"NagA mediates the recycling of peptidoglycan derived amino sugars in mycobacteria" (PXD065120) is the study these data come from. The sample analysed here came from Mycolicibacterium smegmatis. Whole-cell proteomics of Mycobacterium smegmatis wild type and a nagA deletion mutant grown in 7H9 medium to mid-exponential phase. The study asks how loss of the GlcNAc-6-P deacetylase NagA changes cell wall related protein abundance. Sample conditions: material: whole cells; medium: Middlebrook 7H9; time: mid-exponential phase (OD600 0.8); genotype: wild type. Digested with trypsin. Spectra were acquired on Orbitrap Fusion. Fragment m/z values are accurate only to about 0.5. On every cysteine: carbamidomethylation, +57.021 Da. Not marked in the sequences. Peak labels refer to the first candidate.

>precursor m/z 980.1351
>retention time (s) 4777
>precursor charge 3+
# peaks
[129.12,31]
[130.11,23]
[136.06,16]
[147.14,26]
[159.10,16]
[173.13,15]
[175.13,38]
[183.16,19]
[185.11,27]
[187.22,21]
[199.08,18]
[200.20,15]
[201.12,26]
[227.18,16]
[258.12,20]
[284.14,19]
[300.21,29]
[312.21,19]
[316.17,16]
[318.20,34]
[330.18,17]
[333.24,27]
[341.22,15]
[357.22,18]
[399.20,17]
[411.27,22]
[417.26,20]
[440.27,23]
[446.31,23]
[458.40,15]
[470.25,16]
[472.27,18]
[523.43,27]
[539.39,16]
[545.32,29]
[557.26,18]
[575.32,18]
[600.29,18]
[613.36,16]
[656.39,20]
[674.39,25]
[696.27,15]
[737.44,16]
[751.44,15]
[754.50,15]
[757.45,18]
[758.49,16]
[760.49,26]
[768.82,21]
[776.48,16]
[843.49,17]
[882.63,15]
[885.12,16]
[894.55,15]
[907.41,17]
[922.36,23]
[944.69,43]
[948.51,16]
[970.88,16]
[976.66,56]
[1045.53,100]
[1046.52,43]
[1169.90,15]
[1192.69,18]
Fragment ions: 147.14 y1, 333.24 y3, 446.31 y4, 776.48 y7, 948.51 y9, 1045.53 y10, 523.43 y10^2+, 1192.69 y11, 976.66 y18^2+, 318.20 b3, 417.26 b4, 575.32 b6, 674.39 b7, 129.12 y1-18, 316.17 y3-17, 185.11 b2-18, 399.20 b4-18, 557.26 b6-18, 656.39 b7-18, 175.13 a2, 1046.52 y10 iso1
Candidate: TTDVTGVVTLPEGTEM[Oxidation]VM[Oxidation]PGDNTDISVK
Confidence: 0.90
Runners-up: nothing close
Chemical formula: C122H204N30O49S2
Cleavages seen: 12 of 27
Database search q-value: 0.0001